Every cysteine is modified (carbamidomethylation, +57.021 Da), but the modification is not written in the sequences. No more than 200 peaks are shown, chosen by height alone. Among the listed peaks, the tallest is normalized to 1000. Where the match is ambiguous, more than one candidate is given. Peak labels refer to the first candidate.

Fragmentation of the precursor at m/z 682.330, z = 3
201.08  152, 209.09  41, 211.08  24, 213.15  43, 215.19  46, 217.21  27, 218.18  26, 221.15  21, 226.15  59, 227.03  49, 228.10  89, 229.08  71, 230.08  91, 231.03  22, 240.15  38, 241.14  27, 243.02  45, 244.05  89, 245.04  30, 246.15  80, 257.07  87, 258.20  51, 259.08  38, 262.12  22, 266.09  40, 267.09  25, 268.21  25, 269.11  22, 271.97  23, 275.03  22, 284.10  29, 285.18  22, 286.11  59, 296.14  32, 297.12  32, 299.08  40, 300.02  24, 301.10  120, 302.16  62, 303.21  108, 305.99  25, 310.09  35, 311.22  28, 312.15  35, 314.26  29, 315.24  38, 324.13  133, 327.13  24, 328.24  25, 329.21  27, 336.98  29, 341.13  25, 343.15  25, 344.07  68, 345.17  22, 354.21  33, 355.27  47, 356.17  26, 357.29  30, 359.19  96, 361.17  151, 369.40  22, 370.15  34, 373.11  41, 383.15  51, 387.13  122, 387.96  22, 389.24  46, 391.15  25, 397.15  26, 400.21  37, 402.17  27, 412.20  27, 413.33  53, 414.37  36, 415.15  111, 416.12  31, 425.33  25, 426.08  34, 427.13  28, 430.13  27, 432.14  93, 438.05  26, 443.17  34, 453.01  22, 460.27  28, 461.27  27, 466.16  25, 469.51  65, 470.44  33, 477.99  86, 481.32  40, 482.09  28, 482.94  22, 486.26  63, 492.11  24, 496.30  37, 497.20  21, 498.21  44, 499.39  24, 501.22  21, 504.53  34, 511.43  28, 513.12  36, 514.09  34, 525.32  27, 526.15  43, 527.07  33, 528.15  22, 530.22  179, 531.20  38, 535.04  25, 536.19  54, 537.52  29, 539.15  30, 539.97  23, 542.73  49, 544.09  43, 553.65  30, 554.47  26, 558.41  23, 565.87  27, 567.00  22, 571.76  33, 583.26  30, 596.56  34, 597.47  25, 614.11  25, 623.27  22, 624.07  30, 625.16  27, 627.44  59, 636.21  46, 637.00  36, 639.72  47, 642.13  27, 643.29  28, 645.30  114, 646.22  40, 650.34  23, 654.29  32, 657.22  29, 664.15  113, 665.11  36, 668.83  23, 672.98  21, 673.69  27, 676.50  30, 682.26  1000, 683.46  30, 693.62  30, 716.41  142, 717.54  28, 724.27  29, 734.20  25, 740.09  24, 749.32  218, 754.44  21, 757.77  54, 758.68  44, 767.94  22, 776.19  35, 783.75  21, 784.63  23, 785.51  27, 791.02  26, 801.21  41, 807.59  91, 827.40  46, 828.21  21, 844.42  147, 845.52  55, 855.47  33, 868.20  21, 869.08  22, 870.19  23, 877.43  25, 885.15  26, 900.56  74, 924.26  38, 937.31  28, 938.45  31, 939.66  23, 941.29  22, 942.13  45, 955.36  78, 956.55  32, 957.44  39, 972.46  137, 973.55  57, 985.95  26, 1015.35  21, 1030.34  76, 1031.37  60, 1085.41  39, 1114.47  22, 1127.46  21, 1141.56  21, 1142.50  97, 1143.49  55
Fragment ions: 228.10 [b2-H2O] | 246.15 [b2] | 303.21 [y2] | 344.07 [b3-NH3] | 361.17 [b3] | 402.17 [y3] | 415.15 [b4-NH3] | 416.12 [b4-NH3 isotope] | 432.14 [b4] | 530.22 [y4] | 571.76 [y10(2+)] | 645.30 [y5] | 646.22 [y5 isotope] | 716.41 [y6] | 717.54 [y6 isotope] | 807.59 [y14(2+)] | 844.42 [y7] | 845.52 [y7 isotope] | 900.56 [y16(2+)] | 957.44 [y17(2+)] | 972.46 [y8] | 973.55 [y8 isotope] | 1142.50 [y10] | 1143.49 [y10 isotope]
Assignment: MNDAVQDEGIQQADQVKR - 99%
Modifications: none; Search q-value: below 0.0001; Protein: Polyketide synthase PksJ (pksJ, P40806); Location: 573-590; Organism: Bacillus subtilis; Observed mass: 2043.968 Da; Stretches of unproven order: V5-E8, G9-I10, K17-R18

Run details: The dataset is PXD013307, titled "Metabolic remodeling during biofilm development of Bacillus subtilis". Species: Bacillus subtilis subsp. subtilis NCIB 3610 = ATCC 6051 = DSM 10. Sample details: strain: NCIB 3610; material: pellicle biofilm cells; time: 32 h. Proteins were subjected to digestion with trypsin. Peptides were fragmented with HCD. Fragment m/z values are accurate only to about 0.5.